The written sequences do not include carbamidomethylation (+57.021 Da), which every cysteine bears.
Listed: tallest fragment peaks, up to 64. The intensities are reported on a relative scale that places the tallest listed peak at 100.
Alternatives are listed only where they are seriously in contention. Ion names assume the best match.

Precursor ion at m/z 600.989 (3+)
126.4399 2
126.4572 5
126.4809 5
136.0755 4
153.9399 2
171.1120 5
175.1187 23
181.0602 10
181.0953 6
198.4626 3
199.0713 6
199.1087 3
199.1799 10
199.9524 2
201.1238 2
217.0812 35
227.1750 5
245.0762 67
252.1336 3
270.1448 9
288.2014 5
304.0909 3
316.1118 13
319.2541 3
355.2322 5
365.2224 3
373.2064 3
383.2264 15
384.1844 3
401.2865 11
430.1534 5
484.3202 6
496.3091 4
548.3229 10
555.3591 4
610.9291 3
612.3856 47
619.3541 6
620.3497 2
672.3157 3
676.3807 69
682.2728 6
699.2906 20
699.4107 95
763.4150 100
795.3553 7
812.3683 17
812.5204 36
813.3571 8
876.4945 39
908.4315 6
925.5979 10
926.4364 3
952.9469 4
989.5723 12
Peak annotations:
int(PT-28): 171.11
y1: 175.12
int(PT-18): 181.10
int(PT): 199.11
int(LL-28): 199.18
int(LS): 201.12
a2: 217.08
int(LL): 227.18
b2: 245.08
int(PTA-18): 252.13
int(PTA): 270.14
y2: 288.20
b3: 316.11
y7-18(2+): 373.21
int(PTAL): 383.23
int(ANPT): 384.18
y3: 401.29
b4: 430.15
y4-64: 484.32
int(PTALL): 496.31
y4: 548.32
y5-64: 555.36
y5: 619.35
y6: 676.38
b7-17: 682.27
b7: 699.29
y7-64: 699.41
y7: 763.42
b8-17: 795.36
b8: 812.37
y8: 876.49
b9-17: 908.43
y9: 989.57
First choice: DEANPTALLLSGAM(ox)LLR
Match confidence: very strong
Modifications: oxidation on M14
Elemental formula: C77H133N21O26S
Monoisotopic mass: 1799.9451 Da
Backbone bonds with an ion: 13 of 16
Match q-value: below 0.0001
Source protein: Isocitrate dehydrogenase [NAD] subunit 1, mitochondrial (SMACR_01458, A0A8S8ZN47)
Species: Sordaria macrospora
Precursor neutral mass: 1799.945 Da
Residues the ladder does not order: D1-E2, P5-A7

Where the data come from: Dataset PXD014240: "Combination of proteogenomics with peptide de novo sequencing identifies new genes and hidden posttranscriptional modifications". Species of origin: Sordaria macrospora. Peptides were generated by digestion with trypsin.